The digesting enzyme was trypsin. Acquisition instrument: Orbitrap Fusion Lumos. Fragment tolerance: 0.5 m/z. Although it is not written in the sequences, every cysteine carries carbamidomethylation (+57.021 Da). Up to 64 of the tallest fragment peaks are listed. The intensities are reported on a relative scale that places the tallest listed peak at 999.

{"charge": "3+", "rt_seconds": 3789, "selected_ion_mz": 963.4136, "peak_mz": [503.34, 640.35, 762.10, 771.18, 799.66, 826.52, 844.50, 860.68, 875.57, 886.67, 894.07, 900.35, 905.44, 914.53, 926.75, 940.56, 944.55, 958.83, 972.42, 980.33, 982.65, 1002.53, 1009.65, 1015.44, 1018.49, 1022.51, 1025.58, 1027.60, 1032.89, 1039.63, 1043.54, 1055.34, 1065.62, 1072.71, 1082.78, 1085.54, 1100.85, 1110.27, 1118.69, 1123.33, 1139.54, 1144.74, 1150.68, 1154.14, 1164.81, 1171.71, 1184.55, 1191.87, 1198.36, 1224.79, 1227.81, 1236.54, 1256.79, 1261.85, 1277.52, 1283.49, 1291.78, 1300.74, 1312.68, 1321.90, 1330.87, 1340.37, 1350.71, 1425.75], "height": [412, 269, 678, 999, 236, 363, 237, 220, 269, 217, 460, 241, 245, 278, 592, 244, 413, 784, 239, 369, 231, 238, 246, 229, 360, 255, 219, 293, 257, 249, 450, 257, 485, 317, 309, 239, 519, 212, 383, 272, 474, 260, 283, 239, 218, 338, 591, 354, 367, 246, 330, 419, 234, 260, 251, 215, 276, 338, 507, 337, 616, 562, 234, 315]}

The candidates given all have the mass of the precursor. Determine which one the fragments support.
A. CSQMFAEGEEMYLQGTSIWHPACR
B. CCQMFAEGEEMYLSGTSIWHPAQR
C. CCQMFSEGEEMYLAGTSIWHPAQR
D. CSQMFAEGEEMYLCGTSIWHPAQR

Choose A, CSQMFAEGEEMYLQGTSIWHPACR.

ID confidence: 99%
Fragment annotation: y4 = 503.34, y5 = 640.35, y6 = 826.52, y14^2 = 860.68, b9-18 = 1022.51, y18^2 = 1082.78, y10 = 1184.55, y20^2 = 1191.87, b22^2 = 1277.52, b11-17 = 1283.49, b11 = 1300.74, y11 = 1312.68, y12 = 1425.75